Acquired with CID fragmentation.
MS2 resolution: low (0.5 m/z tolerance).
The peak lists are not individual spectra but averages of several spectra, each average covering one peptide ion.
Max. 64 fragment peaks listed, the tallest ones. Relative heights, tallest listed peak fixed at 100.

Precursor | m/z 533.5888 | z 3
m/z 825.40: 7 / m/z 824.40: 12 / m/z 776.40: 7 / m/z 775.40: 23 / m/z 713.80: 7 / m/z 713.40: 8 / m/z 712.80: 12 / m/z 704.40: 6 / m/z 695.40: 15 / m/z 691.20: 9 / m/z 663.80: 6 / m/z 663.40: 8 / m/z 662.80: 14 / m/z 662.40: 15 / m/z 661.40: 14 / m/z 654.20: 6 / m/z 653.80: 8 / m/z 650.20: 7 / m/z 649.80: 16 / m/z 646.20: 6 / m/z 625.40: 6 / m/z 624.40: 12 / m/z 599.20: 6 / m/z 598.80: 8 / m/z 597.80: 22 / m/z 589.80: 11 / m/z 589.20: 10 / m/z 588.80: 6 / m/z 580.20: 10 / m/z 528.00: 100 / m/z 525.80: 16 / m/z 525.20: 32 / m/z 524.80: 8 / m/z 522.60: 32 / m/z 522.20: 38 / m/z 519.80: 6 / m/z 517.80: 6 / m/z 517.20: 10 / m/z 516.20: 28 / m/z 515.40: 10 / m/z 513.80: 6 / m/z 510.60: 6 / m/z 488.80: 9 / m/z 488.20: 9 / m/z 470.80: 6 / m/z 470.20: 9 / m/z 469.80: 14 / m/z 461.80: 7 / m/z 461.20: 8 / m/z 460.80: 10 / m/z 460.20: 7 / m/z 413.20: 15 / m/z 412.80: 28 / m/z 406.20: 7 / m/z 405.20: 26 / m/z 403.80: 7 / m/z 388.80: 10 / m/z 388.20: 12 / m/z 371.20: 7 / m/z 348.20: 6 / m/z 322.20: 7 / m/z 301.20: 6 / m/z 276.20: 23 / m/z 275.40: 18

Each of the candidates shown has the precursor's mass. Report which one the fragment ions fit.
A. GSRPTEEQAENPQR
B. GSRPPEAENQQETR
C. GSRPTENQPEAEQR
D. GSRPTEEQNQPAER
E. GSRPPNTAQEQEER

The answer is B. Count the b and y ions that match: 5 for A, 17 for B, 4 for C, 3 for D and 4 for E.

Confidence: 99%
Labelled peaks: y2+ = 276.20 | b3+ = 301.20 | b7++ = 348.20 | y3-NH3+ or y6++ = 388.20 | y3+ = 405.20 | y3+ isotope = 406.20 | b8++ = 412.80 | b9++ = 469.80 | y8++ = 488.20 | b10-H2O++ = 524.80 | p-H2O+++ = 528.00 | b11++ = 597.80 | b6+ = 624.40 | b6+ isotope = 625.40 | y11++ = 649.80 | y5+ = 661.40 | b12++ = 662.40 | b7+ = 695.40 | b13++ = 712.80 | y6+ = 775.40 | y6+ isotope = 776.40 | b8+ = 824.40 | b8+ isotope = 825.40